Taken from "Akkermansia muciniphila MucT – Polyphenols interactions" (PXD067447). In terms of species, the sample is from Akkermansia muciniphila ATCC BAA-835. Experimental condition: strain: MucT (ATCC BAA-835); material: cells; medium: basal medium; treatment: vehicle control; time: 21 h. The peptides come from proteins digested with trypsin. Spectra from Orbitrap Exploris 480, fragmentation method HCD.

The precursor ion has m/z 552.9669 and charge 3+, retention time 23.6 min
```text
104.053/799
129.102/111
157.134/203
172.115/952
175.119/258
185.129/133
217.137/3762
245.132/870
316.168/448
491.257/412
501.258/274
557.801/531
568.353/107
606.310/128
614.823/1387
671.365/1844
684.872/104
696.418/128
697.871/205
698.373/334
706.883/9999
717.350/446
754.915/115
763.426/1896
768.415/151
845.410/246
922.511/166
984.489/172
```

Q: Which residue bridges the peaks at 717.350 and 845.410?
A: A residue mass of 128.059, that of glutamine (Q), matches the observed gap of 128.060.

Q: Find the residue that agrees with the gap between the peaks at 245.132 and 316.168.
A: The observed gap, 71.036, agrees with the residue mass of alanine (A), 71.037.

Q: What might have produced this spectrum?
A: MIALNIRQPESGTAR, very strong

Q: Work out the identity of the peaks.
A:
mz,ion
706.883,y13²⁺
217.137,a2
763.426,y14²⁺
671.365,y12²⁺
614.823,y11²⁺
245.132,b2
104.053,imm M
557.801,y10²⁺
316.168,b3
717.350,y7
491.257,y5
698.373,y13-NH3²⁺
501.258,y9²⁺
175.119,y1
845.410,y8
157.134,int(IA-CO)
984.489,y9-NH3
185.129,int(IA)
606.310,y11-NH3²⁺
754.915,y14-NH3²⁺

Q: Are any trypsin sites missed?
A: Yes, 1: after R7.